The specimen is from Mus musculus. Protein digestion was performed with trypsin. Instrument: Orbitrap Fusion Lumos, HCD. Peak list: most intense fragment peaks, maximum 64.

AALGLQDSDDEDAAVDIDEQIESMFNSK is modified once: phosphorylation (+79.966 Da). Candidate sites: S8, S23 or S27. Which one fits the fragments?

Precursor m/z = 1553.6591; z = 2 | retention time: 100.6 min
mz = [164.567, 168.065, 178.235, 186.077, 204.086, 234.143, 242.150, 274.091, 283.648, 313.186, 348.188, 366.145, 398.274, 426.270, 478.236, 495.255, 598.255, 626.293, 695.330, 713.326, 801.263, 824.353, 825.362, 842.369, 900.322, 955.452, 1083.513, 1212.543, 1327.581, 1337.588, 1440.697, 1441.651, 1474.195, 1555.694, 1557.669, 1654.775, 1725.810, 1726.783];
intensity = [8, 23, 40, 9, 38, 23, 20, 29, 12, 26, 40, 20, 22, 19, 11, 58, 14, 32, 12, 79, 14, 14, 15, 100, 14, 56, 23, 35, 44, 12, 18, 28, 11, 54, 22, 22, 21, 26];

Evidence: y(6) at 713.326, y(7) at 842.369 and y(8) at 955.452. Fits S8. Does not fit S23. The modification must be on S8, not on S27, to fit y(4) at 495.255, y(6) at 713.326 and y(7) at 842.369. The answer is S8, corresponding to AALGLQDS[+79.9663]DDEDAAVDIDEQIESMFNSK.

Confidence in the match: 99%
Explained peaks: 842.369 = y(7), 713.326 = y(6), 495.255 = y(4), 955.452 = y(8), 1555.694 = y(13), 1327.581 = y(11), 348.188 = y(3), 1212.543 = y(10), 626.293 = y(5), 313.186 = b(4), 234.143 = y(2), 1083.513 = y(9), 1654.775 = y(14), 398.274 = a(5), 1725.810 = y(15), 242.150 = int(LQ), 366.145 = int(SMF), 426.270 = b(5), 824.353 = y(7)-H2O